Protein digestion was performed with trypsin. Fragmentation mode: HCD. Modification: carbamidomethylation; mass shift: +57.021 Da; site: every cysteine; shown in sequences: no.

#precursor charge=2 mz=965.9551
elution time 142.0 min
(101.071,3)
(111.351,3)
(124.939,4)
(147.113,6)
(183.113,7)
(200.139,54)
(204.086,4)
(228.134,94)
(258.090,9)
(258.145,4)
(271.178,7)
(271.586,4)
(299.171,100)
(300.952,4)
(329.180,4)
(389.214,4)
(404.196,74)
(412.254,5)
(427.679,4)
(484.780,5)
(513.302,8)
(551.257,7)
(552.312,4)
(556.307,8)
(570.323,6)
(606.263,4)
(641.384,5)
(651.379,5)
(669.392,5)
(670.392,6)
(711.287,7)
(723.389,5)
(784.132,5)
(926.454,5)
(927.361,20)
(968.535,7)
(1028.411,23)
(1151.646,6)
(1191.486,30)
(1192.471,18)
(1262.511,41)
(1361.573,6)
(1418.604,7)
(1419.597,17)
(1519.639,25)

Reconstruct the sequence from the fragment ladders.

Neutral precursor mass: 1929.896 Da, from m/z 965.9551 at charge 2+.

The y ladder begins at 19.018 (water plus a proton) and is read from the C-terminus:
y1 147.113: +128.095 = K
y3 404.196: +257.083 = a gap that fits C(+57.02) + P, or E + Q (order open)
y4 551.257: +147.061 = F
y5 711.287: +160.030 = C(+57.02)
y7 927.361: +216.074 = a gap that fits D + T, or E + S (order open)
y8 1028.411: +101.050 = T
y9 1191.486: +163.075 = Y
y10 1262.511: +71.025 = A
y11 1361.573: +99.062 = V
y12 1418.604: +57.031 = G
y13 1519.639: +101.035 = T
Taking the last y ion from MH+ leaves 411.26 = a gap, not read here

The b series goes from the N-terminus, and its starting value is a proton (1.007):
b2 228.134: +227.127 = a gap that fits A + R, or L/I + N, or Q + V (order open)
b3 299.171: +71.037 = A
b4 412.254: +113.083 = L/I
b5 513.302: +101.048 = T
b6 570.323: +57.021 = G
b7 669.392: +99.069 = V

Putting the steps together: [227.127 Da]ALTGVAYT[216.074 Da]CF[257.083 Da]K. This is not a full sequence. Leu and Ile weigh the same, so both are written L.

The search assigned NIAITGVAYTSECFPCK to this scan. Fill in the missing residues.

227.127 Da is NI, whose residues add up to 227.127.
216.074 Da is SE, whose residues add up to 216.075.
257.083 Da is PC[+57.0215], whose residues add up to 257.083.
Whole peptide: calculated 1929.896 Da, measured 1929.896.

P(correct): 0.99
Peaks accounted for:
- y1+, 147.113
- a2+, 200.139
- b2+, 228.134
- internal-PC, 258.090
- internal-TGV, 258.145
- a3+, 271.178
- b3+, 299.171
- internal-TGVA, 329.180
- y3+, 404.196
- b4+, 412.254
- b5+, 513.302
- y4+, 551.257
- b6-H2O+, 552.312
- b6+, 570.323
- b7-H2O+, 651.379
- b7+, 669.392
- y5+, 711.287
- y7+, 927.361
- y8+, 1028.411
- y9+, 1191.486
- y10+, 1262.511
- y11+, 1361.573
- y12+, 1418.604
- y13+, 1519.639